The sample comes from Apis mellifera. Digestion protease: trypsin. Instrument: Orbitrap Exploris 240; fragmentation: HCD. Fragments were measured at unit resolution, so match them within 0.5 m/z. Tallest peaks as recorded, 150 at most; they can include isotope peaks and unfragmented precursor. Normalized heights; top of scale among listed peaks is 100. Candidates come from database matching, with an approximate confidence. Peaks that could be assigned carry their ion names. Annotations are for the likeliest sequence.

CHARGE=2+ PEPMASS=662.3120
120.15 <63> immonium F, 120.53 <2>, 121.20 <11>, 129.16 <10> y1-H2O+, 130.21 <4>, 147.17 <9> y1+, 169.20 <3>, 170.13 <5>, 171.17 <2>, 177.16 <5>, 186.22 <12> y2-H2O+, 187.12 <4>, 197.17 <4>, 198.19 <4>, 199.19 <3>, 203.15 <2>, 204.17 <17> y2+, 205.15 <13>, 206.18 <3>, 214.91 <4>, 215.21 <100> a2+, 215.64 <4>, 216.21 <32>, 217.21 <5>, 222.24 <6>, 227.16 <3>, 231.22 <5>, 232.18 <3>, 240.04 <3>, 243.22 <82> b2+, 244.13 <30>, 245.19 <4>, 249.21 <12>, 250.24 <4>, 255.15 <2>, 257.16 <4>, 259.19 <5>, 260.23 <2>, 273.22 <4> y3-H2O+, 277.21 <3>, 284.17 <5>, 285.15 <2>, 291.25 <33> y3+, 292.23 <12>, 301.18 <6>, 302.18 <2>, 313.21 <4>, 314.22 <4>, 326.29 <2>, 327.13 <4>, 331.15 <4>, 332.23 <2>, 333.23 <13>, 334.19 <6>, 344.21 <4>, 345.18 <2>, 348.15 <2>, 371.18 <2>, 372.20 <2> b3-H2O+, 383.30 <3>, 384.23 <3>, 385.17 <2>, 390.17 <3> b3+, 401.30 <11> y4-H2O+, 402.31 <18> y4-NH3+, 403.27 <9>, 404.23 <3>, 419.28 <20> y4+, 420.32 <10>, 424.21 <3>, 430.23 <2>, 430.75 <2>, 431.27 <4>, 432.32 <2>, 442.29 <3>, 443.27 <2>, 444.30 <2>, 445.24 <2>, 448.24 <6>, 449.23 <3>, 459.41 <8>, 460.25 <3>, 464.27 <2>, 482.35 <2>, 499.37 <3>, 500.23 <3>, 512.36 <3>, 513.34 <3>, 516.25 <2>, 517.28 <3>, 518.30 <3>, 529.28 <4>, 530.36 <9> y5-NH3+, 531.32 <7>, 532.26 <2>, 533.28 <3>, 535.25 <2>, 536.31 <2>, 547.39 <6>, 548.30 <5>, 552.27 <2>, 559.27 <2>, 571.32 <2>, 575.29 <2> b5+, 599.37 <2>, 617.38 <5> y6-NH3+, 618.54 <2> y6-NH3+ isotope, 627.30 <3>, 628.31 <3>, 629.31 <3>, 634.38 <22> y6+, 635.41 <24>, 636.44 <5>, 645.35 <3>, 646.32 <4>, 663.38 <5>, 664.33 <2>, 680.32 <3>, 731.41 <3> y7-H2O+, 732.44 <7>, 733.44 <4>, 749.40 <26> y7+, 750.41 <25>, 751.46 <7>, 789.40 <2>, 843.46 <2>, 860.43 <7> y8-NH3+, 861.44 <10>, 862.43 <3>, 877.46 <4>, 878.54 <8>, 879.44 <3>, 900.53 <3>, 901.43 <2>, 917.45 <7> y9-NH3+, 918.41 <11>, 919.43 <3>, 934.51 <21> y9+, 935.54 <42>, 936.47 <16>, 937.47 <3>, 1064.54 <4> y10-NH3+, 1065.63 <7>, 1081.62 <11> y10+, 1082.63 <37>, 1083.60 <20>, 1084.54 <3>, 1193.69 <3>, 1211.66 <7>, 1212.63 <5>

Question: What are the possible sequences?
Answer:
1. IEFGQDSQQSGK 0.99

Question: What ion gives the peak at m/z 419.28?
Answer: Peak m/z 419.28 -> y4+: the last 4 residues (QSGK), charge 1+.

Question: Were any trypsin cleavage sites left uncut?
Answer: No site was missed.

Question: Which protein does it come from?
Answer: Bee antiviral protein-1 (bap-1, A0A222LPT2), residues 738 to 749; the same sequence is also encoded elsewhere (other genes: 1).